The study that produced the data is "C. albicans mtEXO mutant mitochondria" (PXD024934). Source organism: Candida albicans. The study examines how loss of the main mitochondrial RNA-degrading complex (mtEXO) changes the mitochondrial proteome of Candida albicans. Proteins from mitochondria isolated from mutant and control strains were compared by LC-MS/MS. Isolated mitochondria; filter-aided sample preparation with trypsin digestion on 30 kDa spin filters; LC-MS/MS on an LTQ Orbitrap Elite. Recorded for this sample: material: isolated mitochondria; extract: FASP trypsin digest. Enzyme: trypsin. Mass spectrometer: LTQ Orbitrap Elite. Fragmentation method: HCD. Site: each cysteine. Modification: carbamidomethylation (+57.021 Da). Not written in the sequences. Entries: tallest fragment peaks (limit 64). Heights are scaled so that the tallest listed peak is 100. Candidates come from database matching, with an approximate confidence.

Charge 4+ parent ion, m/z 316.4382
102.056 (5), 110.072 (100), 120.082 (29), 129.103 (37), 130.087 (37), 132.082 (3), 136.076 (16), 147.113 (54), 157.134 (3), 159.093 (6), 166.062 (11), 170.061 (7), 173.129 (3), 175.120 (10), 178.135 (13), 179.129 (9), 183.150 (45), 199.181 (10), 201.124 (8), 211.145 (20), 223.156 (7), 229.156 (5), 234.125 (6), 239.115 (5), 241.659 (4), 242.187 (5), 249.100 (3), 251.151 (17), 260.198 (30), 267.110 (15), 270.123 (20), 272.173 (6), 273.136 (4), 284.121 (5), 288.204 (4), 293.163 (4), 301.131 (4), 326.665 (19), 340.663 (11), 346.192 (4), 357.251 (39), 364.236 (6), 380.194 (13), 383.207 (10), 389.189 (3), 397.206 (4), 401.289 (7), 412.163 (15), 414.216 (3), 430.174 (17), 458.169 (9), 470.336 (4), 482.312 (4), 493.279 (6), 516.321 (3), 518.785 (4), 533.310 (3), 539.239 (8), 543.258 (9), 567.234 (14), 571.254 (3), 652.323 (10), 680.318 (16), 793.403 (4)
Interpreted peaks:
- imm. E, 102.056
- imm. H, 110.072
- y1-H2O, 129.103
- y1-NH3, 130.087
- imm. Y, 136.076
- y1, 147.113
- y3²⁺, 179.129
- a2, 199.181
- y2-H2O, 242.187
- y2, 260.198
- y8³⁺, 346.192
- y3, 357.251
- b3, 364.236
- internal-IHE, 380.194
- b6²⁺, 397.206
- internal-HEY-H2O, 412.163
- internal-YHI, 414.216
- internal-HEY, 430.174
- y4, 470.336
- b4, 493.279
- y8²⁺, 518.785
- internal-IHEY, 543.258
- internal-HEYH, 567.234
- b6, 793.403
Peptide call: LIHEYHIPLK
Confidence: near certain
Elemental formula: C61H95N15O14
Calculated monoisotopic mass: 1261.7183 Da
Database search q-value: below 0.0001
From protein: Glycerol-3-phosphate dehydrogenase (GUT2, A0A1D8PMP1)
Position in protein: 495-504
Taxon: Candida albicans
Measured neutral mass: 1261.724 Da
Stretches of unproven order: Y5-H6